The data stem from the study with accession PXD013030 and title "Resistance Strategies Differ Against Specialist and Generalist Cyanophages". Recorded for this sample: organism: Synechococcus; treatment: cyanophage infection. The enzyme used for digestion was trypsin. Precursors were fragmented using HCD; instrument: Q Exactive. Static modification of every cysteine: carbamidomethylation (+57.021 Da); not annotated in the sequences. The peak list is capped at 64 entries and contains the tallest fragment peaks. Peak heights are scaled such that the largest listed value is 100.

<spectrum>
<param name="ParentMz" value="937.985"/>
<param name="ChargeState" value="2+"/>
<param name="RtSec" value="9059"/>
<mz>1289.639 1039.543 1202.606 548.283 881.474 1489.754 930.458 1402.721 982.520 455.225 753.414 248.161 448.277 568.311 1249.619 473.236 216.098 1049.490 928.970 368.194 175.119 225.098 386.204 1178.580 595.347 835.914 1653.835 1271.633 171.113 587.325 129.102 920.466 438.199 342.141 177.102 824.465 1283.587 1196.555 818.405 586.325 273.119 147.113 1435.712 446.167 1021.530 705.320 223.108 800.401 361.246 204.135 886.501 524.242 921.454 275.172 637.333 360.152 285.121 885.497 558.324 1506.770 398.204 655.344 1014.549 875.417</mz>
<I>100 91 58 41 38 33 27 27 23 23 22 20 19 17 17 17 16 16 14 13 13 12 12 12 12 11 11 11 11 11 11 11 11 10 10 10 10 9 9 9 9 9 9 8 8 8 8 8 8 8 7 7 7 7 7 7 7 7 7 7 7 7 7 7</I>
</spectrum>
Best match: IGSQSLSYGTGAGTFSLTK, probability 0.99
PTMs: none; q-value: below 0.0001
Marked peaks: 129.102 = y_1-H2O, 147.113 = y_1, 171.113 = b_2, 216.098 = internal SQ, 248.161 = y_2, 273.119 = internal GSQ, 360.152 = internal GSQS, 361.246 = y_3, 368.194 = b_4-H2O, 386.204 = b_4, 448.277 = y_4, 455.225 = b_5-H2O, 473.236 = b_5, 558.324 = a_6, 568.311 = b_6-H2O, 586.325 = b_6, 595.347 = y_5, 655.344 = b_7-H2O, 753.414 = y_7, 800.401 = y_16-H2O++, 818.405 = b_8-H2O, 881.474 = y_9, 928.970 = p-H2O++, 982.520 = y_10, 1021.530 = y_11-H2O, 1039.543 = y_11, 1202.606 = y_12, 1271.633 = y_13-H2O, 1289.639 = y_13, 1402.721 = y_14, 1489.754 = y_15